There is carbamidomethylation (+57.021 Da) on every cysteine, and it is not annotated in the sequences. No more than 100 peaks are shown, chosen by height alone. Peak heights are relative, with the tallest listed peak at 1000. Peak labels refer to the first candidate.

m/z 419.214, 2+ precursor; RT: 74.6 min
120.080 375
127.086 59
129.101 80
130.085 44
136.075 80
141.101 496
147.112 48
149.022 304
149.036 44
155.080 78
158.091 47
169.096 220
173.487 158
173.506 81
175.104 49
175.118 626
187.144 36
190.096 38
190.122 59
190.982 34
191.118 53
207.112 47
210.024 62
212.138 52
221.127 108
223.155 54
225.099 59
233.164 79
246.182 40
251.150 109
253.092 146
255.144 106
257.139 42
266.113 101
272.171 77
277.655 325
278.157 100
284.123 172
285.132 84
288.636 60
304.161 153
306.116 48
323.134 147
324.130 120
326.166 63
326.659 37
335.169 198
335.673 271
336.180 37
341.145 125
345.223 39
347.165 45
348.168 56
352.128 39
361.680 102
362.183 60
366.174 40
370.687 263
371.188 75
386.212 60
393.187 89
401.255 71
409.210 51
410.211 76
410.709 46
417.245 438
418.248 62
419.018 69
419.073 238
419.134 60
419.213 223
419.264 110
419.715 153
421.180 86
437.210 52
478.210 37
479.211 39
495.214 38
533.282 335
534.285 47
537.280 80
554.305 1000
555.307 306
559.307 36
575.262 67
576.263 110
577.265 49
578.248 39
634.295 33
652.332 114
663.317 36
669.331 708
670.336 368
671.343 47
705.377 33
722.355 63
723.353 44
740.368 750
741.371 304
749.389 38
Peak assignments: y4 554.31; y6 740.37; y5 669.33; y1 175.12; a2 141.10; y3 417.25; y5 13C 670.34; y4²⁺ 277.66; y4 13C 555.31; y6 13C 741.37; y6²⁺ 370.69; prec²⁺ 419.21; b2 169.10; y5²⁺ 335.17; b3 284.12; prec²⁺ 13C 419.72; y2 304.16; int DH 253.09; int ADH 324.13; int HI 251.15; y6-H2O²⁺ 361.68; b3-H2O 266.11; y4²⁺ 13C 278.16; a4 393.19; b4 421.18; y4-NH3 537.28; prec-H2O²⁺ 410.21; y6²⁺ 13C 371.19; y6-H2O 722.36; y5-H2O²⁺ 326.17; y3 13C 418.25; y6-H2O²⁺ 13C 362.18; int DH-CO 225.10; int HI-CO 223.16; int ADHI 437.21; y5 13C2 671.34; y1-NH3 158.09; prec-H2O²⁺ 13C 410.71; y6-H2O 13C 723.35; int DHI 366.17; y5-NH3²⁺ 326.66; b6 663.32
Top hit: PADHIER - confident
Matched intensity: 64% | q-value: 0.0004 | Source protein: Cis-aconitate decarboxylase (Acod1, P54987) | Species: Mus musculus | Measured neutral mass: 836.413 Da

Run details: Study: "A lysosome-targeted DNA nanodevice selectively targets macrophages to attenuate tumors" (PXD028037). The sample under study is from Mus musculus. Proteins were proteolysed with trypsin. Data were collected with HCD fragmentation on Orbitrap Fusion Lumos.